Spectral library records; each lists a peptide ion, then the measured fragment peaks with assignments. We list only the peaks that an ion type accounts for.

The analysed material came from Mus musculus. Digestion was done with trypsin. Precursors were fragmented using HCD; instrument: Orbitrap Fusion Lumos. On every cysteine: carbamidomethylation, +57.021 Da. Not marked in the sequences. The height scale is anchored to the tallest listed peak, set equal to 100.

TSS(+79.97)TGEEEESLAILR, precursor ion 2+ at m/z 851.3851
159.08 24 internal-TG
175.12 69 y1
189.09 30 b2
288.20 35 y2
401.29 35 y3
472.33 44 y4
585.41 24 y5
672.44 70 y6
708.35 49 y13-H3PO4^2+
801.48 55 y7
930.53 100 y8
1041.56 19 y9-H2O
1059.56 100 y9
1188.61 64 y10
1245.63 79 y11
1346.69 33 y12
Confidence in the match: very likely, 85%
Competing matches: TSST(+79.97)GEEEESLAILR (long shot, 5%)

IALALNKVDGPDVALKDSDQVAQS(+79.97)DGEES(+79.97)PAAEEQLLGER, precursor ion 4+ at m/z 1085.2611
157.13 18 a2
175.12 33 y1
185.13 33 b2
240.13 10 internal-PAA
256.17 15 internal-ALA
298.21 35 b3
304.16 10 y2
341.26 10 a4
361.18 94 y3
369.25 37 b4
474.27 55 y4
482.34 10 b5
587.35 33 y5
596.37 9 b6
606.82 21 y11^2+
698.39 10 y6-NH3
715.41 40 y6
823.54 24 b8
844.45 74 y7
938.57 31 b9
955.48 14 y8-H2O
968.52 15 b19^2+
973.50 97 y8
1044.53 100 y9
1082.09 11 b21^2+
1115.57 40 y10
1207.66 16 b12
1212.62 67 y11
1281.64 17 y12-H3PO4
1306.74 12 b13
1377.77 10 b14
1378.77 10 b14 13C
1410.68 24 y13-H3PO4
Confidence in the match: near certain, 98%

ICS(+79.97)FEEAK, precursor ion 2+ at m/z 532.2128
129.10 45 y1-H2O
130.09 10 y1-NH3
133.04 8 Imm-C(cam)
147.11 17 y1
201.12 5 y2-NH3
218.15 35 y2
246.13 6 a2
259.09 6 internal-EE
274.12 19 b2
329.18 12 y3-H2O
346.67 7 y6-H3PO4^2+
347.19 13 y3
426.68 11 y7-H3PO4^2+
458.23 7 y4-H2O
475.67 20 y7^2+
476.24 14 y4
623.30 15 y5
692.33 71 y6-H3PO4
790.30 20 y6
852.36 100 y7-H3PO4
950.33 20 y7
Confidence in the match: near certain, 99%